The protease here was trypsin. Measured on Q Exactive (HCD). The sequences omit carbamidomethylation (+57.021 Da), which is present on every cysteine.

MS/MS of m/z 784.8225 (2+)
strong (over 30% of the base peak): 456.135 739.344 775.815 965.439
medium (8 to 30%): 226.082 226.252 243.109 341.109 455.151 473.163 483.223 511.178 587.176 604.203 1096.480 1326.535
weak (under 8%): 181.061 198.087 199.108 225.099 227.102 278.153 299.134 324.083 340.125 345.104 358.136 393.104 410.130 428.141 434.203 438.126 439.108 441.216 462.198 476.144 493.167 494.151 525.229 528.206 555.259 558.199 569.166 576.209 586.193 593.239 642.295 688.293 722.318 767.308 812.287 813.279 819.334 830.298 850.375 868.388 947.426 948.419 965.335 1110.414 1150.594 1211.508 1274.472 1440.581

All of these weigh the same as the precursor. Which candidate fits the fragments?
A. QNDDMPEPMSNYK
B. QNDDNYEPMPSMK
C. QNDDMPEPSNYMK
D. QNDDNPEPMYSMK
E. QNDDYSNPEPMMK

C, namely QNDDMPEPSNYMK. The counts of b and y ions that match are 14 for A, 8 for B, 17 for C, 8 for D and 8 for E.

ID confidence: secure
Identified fragments:
m/z 965.439: y8
m/z 456.135: b4-NH3
m/z 739.344: y6
m/z 775.815: prec-H2O(2+)
m/z 1096.480: y9
m/z 455.151: b4-H2O
m/z 604.203: b5
m/z 473.163: b4
m/z 1326.535: y11
m/z 341.109: b3-NH3
m/z 226.082: b2-NH3
m/z 243.109: b2
m/z 483.223: y8(2+)
m/z 587.176: b5-NH3
m/z 586.193: b5-H2O
m/z 227.102: int PE
m/z 868.388: y7
m/z 278.153: y2
m/z 1211.508: y10
m/z 812.287: b7-H2O
m/z 462.198: int PSNY
m/z 441.216: y3
m/z 555.259: y4
m/z 948.419: y8-NH3
m/z 345.104: int NDD
m/z 688.293: int PEPSNY
m/z 722.318: y6-NH3
m/z 340.125: b3-H2O
m/z 947.426: y8-H2O
m/z 830.298: b7
m/z 299.134: int PSN
m/z 850.375: y7-H2O
m/z 358.136: b3
m/z 199.108: int PE-CO
m/z 1440.581: y12
m/z 476.144: int NDDM
m/z 813.279: b7-NH3
m/z 593.239: int PSNYM
m/z 642.295: y5
m/z 225.099: b2-H2O
m/z 576.209: a5
m/z 1110.414: b10-H2O
m/z 1274.472: b11-NH3
m/z 525.229: int PEPSN